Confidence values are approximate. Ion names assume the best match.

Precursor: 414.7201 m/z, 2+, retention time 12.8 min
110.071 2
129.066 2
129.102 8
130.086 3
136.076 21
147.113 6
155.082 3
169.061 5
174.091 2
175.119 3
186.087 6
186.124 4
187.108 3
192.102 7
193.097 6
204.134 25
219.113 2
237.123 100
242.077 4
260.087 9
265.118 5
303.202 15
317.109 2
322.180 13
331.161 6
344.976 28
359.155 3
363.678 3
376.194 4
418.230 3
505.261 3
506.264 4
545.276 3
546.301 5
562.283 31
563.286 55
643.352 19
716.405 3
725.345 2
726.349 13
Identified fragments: 175.119 (y1), 376.194 (y4), 546.301 (y6), 643.352 (y7), 322.180 (y7 2+), 186.087 (b2), 169.061 (b2-NH3)
Candidate peptides: {"GQPGLGGSR": "90%"}
Modified residues: none
Formula: C33H57N13O12
Precursor mass error: +0.8 ppm
Cleavages seen: 4 of 8
Protein's organism: Phaffia rhodozyma
Order not fixed by the main ion series: G1-Q2, G4-L5, G6-S8
Probably co-isolated: TYGSDVGK (2+, m/z 413.70): 147.113 (y1), 204.134 (y2), 265.118 (b2), 303.202 (y3), 418.230 (y4), 505.261 (y5), 562.283 (y6), 725.345 (y7)

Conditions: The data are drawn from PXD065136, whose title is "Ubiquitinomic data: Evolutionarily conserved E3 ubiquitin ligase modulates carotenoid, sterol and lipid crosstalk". The sample comes from Phaffia rhodozyma. Conditions of this sample: strain: CBS 6938; genotype: wild type; material: cells; time: 12 h culture; extract: K-ε-GG ubiquitin remnant peptide enrichment. Digestion of the proteins employed trypsin. Fragmentation was carried out by HCD, with Q Exactive HF-X as the instrument.